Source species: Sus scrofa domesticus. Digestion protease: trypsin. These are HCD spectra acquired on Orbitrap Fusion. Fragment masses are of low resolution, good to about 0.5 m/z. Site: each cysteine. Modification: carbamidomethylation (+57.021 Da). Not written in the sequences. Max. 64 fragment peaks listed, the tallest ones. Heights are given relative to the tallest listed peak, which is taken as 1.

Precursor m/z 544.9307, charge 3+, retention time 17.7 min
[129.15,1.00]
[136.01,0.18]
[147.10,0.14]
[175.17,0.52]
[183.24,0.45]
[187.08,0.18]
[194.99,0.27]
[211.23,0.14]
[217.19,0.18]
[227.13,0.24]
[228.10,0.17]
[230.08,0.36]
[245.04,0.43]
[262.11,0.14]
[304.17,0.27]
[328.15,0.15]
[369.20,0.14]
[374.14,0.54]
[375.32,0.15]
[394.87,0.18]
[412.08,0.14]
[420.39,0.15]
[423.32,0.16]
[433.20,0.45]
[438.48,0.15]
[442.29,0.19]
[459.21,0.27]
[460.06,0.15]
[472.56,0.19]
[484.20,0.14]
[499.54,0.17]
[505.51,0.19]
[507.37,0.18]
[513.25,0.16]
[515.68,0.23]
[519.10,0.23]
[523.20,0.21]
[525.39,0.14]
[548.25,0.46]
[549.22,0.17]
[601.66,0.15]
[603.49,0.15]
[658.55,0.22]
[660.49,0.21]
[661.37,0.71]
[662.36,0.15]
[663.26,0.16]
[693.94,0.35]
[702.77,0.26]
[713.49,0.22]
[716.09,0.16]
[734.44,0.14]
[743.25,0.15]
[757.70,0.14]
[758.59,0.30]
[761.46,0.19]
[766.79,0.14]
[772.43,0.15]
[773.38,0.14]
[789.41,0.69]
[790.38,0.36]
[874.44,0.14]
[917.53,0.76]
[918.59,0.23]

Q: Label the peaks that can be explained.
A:
175.17,y1+ +R
304.17,y2+ +E
433.20,y3+ +E
217.19,y3++
548.25,y4+ +D
661.37,y5+ +I
789.41,y6+ +Q
917.53,y7+ +K
459.21,y7++
230.08,b2+ +TQ
328.15,b3-NH3+
549.22,y4+ isotope
662.36,y5+ isotope
790.38,y6+ isotope
918.59,y7+ isotope

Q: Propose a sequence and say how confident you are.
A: TQDEEIKQIDEER (confidence 0.99)

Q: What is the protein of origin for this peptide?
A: SH2 domain-containing protein (A0A8D0RPG5), residues 326 to 338; the same sequence is also encoded elsewhere (other genes: 19).

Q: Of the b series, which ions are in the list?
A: b2.

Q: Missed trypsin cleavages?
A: Missed cleavage count: 1; located after K7.

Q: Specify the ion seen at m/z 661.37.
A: The peak at m/z 661.37 is assigned to y5+, which represents the last 5 residues (IDEER), charge 1+.